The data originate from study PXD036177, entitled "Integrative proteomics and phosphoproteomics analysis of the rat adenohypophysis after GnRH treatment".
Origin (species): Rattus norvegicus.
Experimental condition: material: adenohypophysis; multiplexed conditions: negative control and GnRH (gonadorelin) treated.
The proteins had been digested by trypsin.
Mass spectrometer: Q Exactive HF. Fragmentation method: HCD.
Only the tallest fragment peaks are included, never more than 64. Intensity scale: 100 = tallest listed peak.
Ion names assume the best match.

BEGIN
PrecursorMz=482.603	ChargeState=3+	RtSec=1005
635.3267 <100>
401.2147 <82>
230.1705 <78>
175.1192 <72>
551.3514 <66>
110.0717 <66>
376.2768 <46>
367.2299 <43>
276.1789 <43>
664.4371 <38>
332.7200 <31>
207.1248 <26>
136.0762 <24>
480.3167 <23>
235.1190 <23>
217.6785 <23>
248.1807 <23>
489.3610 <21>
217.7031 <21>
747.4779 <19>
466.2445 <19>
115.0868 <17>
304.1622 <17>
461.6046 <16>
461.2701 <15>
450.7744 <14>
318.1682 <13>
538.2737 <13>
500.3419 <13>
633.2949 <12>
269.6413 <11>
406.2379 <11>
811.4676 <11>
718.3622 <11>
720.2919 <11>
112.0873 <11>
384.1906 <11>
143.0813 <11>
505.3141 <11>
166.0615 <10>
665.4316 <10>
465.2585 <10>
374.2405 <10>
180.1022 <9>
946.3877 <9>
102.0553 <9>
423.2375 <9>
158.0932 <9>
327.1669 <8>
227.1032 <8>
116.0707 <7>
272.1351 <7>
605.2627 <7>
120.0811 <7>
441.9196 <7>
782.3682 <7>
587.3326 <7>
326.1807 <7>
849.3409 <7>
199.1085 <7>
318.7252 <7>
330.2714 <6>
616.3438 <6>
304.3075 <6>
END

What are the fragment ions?
175.1192,y1 +R
304.1622,y2 +E
401.2147,y3 +P
538.2737,y4 +H
269.6413,y4 2+
635.3267,y5 +P
318.1682,y5 2+
782.3682,y6 +M(+15.99)
367.2299,b1 +(+229.16)-H
480.3167,b2 +L
551.3514,b3 +A
276.1789,b3 2+
664.4371,b4 +L
332.7200,b4 2+
811.4676,b5 +M(+15.99)
406.2379,b5 2+
158.0932,y1-NH3
384.1906,y3-NH3
718.3622,y6-CH4SO
747.4779,b5-CH4SO
461.2701,p-CH4SO 3+
199.1085,internal-PE-CO
207.1248,internal-PH-CO
227.1032,internal-PE
235.1190,internal-PH
102.0553,E immonium
110.0717,H immonium
112.0873,R-NH3 immonium
230.1705,intact tag
461.6046,p-CH4SO 3+ isotope

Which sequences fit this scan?
(+229.16)-HLALM(+15.99)PHPER, 0.99

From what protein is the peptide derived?
Phosphoribosylformylglycinamidine synthase (Pfas, D4AB17), residues 1290 to 1299.

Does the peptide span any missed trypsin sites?
Zero missed sites.

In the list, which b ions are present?
b1, b2, b3, b4 and b5.